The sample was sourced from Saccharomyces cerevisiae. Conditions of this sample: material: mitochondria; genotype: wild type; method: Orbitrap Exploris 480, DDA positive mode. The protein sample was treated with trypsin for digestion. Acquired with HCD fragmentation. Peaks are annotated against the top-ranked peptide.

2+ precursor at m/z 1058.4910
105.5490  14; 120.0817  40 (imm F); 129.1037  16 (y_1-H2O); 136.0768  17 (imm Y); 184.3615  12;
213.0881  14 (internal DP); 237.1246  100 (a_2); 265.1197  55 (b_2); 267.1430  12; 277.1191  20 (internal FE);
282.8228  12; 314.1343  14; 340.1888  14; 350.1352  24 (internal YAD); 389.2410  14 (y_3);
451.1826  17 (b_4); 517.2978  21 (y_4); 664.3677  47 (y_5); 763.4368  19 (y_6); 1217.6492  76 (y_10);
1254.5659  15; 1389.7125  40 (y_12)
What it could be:
1. TYADFEGDPDELVFQLEK - very likely
Mods: none; Formula: C96H138N20O34; Precursor mass error: -0.5 ppm; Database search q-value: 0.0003; Protein match: Protein FMP23, mitochondrial (FMP23, P38231); Protein's organism: Saccharomyces cerevisiae; Observed mass: 2114.967 Da